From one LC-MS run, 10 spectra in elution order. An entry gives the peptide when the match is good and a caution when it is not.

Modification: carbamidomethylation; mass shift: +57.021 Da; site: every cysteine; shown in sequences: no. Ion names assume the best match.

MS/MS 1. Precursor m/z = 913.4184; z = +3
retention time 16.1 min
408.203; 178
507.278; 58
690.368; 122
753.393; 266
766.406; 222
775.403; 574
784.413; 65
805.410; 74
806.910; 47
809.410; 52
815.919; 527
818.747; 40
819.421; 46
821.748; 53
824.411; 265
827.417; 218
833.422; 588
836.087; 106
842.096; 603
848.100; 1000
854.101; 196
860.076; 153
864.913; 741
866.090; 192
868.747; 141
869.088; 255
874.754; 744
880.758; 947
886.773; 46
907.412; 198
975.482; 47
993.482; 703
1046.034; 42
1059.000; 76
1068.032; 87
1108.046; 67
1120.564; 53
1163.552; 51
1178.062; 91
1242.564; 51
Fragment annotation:
  408.20 y4
  507.28 y5
  809.41 y9
  993.48 y11
  975.48 y11-H2O
  1163.55 y13-H3PO4
  1178.06 y23-H3PO4 2+
  690.37 b12-H3PO4 2+
  824.41 b14-H3PO4 2+
  880.76 p-H3PO4 3+
  907.41 p-H2O 3+
Match: ERPVQS(ph)LKTSRDTS(ph)PSSGSAVSSSK
P(correct): 45%
Competing matches: ERPVQSLKTS(ph)RDTS(ph)PSSGSAVSSSK [15%]; ERPVQSLKT(ph)SRDTS(ph)PSSGSAVSSSK [10%]; something unlisted [30%]
The doubt is over which residue is modified.

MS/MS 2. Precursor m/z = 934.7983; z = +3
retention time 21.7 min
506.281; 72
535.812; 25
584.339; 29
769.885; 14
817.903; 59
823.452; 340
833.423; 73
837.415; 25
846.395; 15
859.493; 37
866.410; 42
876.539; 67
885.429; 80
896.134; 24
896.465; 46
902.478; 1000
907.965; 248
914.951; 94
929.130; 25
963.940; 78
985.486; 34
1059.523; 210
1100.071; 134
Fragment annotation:
  506.28 y4
  833.42 y7
  1059.52 y9
  963.94 y17 2+
  535.81 b10 2+
  584.34 b11 2+
  985.49 b18 2+
  817.90 y15-H3PO4 2+
  914.95 y17-H3PO4 2+
  859.49 b8-NH3
  823.45 b16-H3PO4 2+
  1100.07 b21-H3PO4 2+
  929.13 p-NH3 3+
Match: RRPGAQPLPPPPPSQS(ph)PEPTEPHPR
P(correct): 85%
Competing matches: RRPGAQPLPPPPPS(ph)QSPEPTEPHPR [5%]
The doubt is over which residue is modified.
Mass error: -1.1 ppm; Bond coverage: 6 of 24

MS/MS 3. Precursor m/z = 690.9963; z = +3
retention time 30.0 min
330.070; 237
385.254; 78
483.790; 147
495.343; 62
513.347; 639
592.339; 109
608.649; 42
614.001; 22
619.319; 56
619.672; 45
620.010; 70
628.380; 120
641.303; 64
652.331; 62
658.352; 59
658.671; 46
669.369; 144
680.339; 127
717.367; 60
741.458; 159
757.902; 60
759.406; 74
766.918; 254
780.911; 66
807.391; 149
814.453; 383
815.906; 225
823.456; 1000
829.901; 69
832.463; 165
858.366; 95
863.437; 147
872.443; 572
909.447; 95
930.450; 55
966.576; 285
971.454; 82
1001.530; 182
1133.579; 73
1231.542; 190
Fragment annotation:
  513.35 y4
  628.38 y5
  741.46 y6
  966.58 y8
  483.79 y8 2+
  1133.58 y9
  717.37 y12 2+
  495.34 y4-H2O
  680.34 y11-NH3 2+
  815.91 y14-H3PO4 2+
  872.44 y15-H3PO4 2+
Match: TQLS(ph)QGRSS(ph)PQLDPLRK
P(correct): 80%
Competing matches: TQLS(ph)QGRS(ph)SPQLDPLRK [10%]
The doubt is over which residue is modified.

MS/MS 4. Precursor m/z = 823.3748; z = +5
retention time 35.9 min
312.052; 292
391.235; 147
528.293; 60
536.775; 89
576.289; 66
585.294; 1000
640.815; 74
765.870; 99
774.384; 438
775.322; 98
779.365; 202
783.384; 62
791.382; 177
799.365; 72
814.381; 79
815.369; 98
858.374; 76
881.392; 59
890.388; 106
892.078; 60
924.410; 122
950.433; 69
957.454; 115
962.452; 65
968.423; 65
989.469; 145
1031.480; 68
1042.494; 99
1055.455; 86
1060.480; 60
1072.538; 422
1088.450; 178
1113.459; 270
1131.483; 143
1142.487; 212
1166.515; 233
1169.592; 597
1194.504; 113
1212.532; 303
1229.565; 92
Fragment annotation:
  391.24 y3
  528.29 y4
  1072.54 y8
  536.78 y8 2+
  1169.59 y9
  585.29 y9 2+
  924.41 y22 3+
  1229.57 b11
  640.82 y10-H2O 2+
  1166.52 y19-H3PO4 2+
  1212.53 b11-NH3
  779.37 internal PPFYHH
Match: QIAQSKEDDDVIVNKPHVS(ph)DEEEEEPPFYHHPFK
P(correct): 60%
Competing matches: something unlisted [40%]

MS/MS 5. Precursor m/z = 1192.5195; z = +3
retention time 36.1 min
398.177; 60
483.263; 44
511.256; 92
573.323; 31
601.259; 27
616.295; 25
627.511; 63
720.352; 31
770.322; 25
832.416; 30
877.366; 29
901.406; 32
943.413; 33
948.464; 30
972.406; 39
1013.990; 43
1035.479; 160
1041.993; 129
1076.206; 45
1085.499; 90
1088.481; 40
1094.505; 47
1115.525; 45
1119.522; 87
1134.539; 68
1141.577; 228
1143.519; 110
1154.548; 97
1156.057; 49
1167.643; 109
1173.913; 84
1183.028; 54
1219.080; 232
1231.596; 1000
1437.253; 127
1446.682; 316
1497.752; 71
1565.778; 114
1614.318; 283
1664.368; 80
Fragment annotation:
  720.35 y6
  1035.48 y9
  1134.54 y10
  1231.60 y11
  616.30 y11 2+
  1446.68 y13
  511.26 b5
  901.41 b9-H3PO4
Match: PNEGIPHSS(ph)QTQEQDCLQSQPVSNNEEMAIK
P(correct): 25%
Competing matches: PNEGIPHS(ph)SQTQEQDCLQSQPVSNNEEMAIK [20%]; PNEGIPHSSQT(ph)QEQDCLQSQPVSNNEEMAIK [10%]; something unlisted [45%]
The doubt is over which residue is modified.

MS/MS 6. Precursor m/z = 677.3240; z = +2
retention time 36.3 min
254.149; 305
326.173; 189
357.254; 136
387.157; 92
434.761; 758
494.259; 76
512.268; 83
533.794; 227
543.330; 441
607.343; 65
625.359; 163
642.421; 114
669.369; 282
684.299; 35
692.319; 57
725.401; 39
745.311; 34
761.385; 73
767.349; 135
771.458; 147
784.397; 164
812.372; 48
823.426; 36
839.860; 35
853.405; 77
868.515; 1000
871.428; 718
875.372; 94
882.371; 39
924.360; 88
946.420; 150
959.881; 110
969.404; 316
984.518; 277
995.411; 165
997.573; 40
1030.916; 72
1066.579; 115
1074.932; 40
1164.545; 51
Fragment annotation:
  543.33 y5
  767.35 y7
  882.37 y8
  969.40 y9
  692.32 y6-H2O
  669.37 y7-H3PO4
  784.40 y8-H3PO4
  871.43 y9-H3PO4
  984.52 y10-H3PO4
  254.15 b3-H2O
Match: GTLLSDGS(ph)PALSR
P(correct): 90%
Mass error: -0.2 ppm; Bond coverage: 4 of 12; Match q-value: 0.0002

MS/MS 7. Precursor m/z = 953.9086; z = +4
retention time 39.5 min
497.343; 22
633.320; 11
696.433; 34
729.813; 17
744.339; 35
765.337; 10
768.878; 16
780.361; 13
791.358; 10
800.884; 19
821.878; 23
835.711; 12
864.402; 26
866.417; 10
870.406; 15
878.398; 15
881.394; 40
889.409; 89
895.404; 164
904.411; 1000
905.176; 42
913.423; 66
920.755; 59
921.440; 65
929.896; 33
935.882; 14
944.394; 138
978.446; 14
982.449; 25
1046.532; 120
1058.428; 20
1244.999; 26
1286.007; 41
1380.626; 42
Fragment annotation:
  633.32 y6
  780.36 y7
  881.39 y8
  982.45 y9
  497.34 b5
  696.43 b7
  944.39 b26 3+
  1286.01 y24-H3PO4 2+
Match: KAALLAQYADVTDEEDEADEKDDS(ph)GATTM(ox)NIGSDK
P(correct): 35%
Competing matches: KAALLAQYADVT(ph)DEEDEADEKDDSGATTM(ox)NIGSDK [15%]; KAALLAQY(ph)ADVTDEEDEADEKDDSGATTM(ox)NIGSDK [10%]; something unlisted [40%]
The doubt is over which residue is modified.

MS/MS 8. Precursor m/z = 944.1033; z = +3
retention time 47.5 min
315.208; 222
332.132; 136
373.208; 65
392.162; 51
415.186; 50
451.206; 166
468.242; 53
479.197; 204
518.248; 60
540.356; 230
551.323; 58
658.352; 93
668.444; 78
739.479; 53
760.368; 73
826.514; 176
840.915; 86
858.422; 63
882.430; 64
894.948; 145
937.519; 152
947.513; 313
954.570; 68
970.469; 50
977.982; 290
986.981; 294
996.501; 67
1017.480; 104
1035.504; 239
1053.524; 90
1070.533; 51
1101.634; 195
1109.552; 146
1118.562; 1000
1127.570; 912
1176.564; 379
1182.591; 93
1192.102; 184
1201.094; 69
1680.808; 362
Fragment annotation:
  315.21 y3
  540.36 y5
  668.44 y6
  739.48 y7
  826.51 y8
  954.57 y9
  1101.63 y10
  551.32 y10 2+
  1176.56 y22 2+
  332.13 b3
  479.20 b4
  760.37 b7
  1017.48 b10
  858.42 y16-H3PO4 2+
  986.98 y19-H3PO4 2+
  1127.57 y22-H3PO4 2+
  1201.09 y23-H3PO4 2+
  882.43 b9-CH4SO
  392.16 internal PM(ox)F
  468.24 internal PALGE
Match: SPM(ox)FPALGEASS(ph)DDDLFQSAKPKPAK
P(correct): 50%
Competing matches: SPM(ox)FPALGEAS(ph)SDDDLFQSAKPKPAK [40%]
The doubt is over which residue is modified.

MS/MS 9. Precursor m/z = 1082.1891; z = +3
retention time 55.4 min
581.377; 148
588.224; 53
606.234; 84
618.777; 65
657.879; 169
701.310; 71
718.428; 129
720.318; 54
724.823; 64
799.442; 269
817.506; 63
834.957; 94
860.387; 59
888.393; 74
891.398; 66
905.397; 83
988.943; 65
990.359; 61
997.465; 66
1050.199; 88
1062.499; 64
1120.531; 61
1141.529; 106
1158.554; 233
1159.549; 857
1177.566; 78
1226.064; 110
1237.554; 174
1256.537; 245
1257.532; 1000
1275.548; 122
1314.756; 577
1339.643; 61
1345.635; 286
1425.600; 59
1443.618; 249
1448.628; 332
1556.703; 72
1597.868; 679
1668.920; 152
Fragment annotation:
  581.38 y5
  718.43 y6
  817.51 y7
  1314.76 y12
  657.88 y12 2+
  1597.87 y15
  799.44 y15 2+
  1668.92 y16
  834.96 y16 2+
Match: S(ph)SSSQTLTQFDSNIAPADPDTAIVHPVPIR
P(correct): 15%
Competing matches: SSSSQT(ph)LTQFDSNIAPADPDTAIVHPVPIR [10%]; SSSS(ph)QTLTQFDSNIAPADPDTAIVHPVPIR [10%]; SSS(ph)SQTLTQFDSNIAPADPDTAIVHPVPIR [5%]; something unlisted [60%]
The doubt is over which residue is modified.

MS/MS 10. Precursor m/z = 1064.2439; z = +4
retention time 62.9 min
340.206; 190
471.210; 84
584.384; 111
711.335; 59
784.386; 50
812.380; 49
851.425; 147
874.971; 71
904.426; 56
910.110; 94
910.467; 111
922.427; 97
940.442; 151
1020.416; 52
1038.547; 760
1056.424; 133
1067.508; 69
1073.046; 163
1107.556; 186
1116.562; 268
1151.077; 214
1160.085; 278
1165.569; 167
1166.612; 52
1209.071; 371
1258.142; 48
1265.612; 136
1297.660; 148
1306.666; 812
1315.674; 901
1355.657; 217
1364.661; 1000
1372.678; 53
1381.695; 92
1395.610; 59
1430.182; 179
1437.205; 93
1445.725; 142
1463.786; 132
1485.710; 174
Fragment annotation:
  584.38 y5
  1166.61 y11
  1463.79 y14
  874.97 y16 2+
  1038.55 y19 2+
  1165.57 y21 2+
  1209.07 y22 2+
  1265.61 y23 2+
  1364.66 y25 2+
  910.11 y25 3+
  1430.18 y26 2+
  1056.42 b10
  1395.61 b13
  1073.05 y20-H3PO4 2+
  1116.56 y21-H3PO4 2+
  1160.09 y22-H3PO4 2+
  1315.67 y25-H3PO4 2+
  1355.66 y25-H2O 2+
  1445.73 y27-H3PO4 2+
  1485.71 y27-H2O 2+
Match: SSS(ph)PTSSLTQPIEMPTLSSS(ph)PTEERPTVGPGQQDNPLLK
P(correct): 40%
Competing matches: SSSPTSS(ph)LTQPIEMPTLSSS(ph)PTEERPTVGPGQQDNPLLK [10%]; SSSPTS(ph)SLTQPIEMPTLSSS(ph)PTEERPTVGPGQQDNPLLK [10%]; SS(ph)SPTSSLTQPIEMPTLSSS(ph)PTEERPTVGPGQQDNPLLK [10%]; something unlisted [30%]
The doubt is over which residue is modified.

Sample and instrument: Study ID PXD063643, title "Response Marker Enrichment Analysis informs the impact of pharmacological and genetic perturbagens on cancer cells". In terms of species, the sample is from Homo sapiens. Conditions of this sample: strain: P31/FUJ; material: acute myeloid leukaemia cell line cells; health: acute myeloid leukaemia; treatment: cytarabine; dose: 2 µM; time: 6 h; extract: phosphopeptide enrichment (TiO2). Proteolytic enzyme: trypsin. Instrument of acquisition: Q Exactive.